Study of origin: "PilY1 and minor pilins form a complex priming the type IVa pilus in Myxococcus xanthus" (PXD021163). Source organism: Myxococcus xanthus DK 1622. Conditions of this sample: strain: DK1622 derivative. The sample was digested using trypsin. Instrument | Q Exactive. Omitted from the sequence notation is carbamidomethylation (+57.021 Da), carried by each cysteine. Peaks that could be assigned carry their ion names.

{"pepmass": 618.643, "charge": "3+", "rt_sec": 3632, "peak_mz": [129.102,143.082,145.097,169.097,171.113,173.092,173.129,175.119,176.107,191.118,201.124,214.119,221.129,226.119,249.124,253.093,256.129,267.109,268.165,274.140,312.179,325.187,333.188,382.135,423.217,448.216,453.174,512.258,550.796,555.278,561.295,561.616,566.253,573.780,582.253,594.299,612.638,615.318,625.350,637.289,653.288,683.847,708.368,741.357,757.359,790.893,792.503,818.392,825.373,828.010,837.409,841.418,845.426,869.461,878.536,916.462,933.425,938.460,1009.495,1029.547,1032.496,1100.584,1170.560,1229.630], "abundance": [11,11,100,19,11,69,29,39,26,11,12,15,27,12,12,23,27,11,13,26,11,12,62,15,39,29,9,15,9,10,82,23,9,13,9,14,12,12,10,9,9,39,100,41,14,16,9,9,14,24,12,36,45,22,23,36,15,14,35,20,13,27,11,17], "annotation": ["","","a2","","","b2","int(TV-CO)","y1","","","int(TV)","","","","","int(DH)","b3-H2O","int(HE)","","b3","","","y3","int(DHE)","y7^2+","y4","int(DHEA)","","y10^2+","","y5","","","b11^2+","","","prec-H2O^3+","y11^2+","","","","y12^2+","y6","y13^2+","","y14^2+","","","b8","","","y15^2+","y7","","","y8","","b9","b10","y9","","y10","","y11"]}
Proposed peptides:
  TATVDHEALAHFLDSAR 99%
Formula: C80H124N24O27; Matched intensity: 70%; Bond coverage: 14 of 16; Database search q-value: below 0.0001; Protein's organism: Myxococcus xanthus; Observed mass: 1852.907 Da